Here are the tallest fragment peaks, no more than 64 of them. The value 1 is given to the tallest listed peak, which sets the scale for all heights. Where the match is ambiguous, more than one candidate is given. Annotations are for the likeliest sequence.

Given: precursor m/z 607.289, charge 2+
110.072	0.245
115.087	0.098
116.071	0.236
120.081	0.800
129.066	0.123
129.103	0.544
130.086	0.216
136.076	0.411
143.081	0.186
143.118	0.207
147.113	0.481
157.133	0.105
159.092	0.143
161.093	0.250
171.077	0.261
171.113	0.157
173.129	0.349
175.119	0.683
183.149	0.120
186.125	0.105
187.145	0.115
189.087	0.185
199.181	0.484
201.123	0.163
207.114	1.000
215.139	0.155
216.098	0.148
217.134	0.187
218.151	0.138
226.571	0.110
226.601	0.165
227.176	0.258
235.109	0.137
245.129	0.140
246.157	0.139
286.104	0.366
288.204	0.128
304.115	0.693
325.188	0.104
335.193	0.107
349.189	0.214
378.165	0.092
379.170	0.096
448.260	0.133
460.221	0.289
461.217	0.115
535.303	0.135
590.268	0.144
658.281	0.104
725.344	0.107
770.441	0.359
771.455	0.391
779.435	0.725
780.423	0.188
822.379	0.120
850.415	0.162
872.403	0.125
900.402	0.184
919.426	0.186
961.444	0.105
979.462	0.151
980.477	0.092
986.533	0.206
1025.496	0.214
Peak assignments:
  147.113 y1 +K
  335.193 y3 +ST
  535.303 y5 +SI
  779.435 y7 +PF
  1025.496 y9 +DM
  189.087 b2 +ST
  304.115 b3 +D
  129.103 y1-H2O
  130.086 y1-NH3
  171.077 b2-H2O
  286.104 b3-H2O
  161.093 a2
  120.081 imm. F
Proposed peptides:
* STDMPFSISTK (90%)
PTMs: none
Theoretical neutral mass: 1212.5696 Da
Intensity explained: 33%
Cleavages seen: 6 of 10
Measured neutral mass: 1212.563 Da

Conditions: The sample is from Arabidopsis thaliana. Sample details: strain: Col-0; genotype: wild type; treatment: 15N metabolic labelling. The digest was prepared with trypsin. Instrument: Orbitrap Exploris 240; fragmentation: HCD.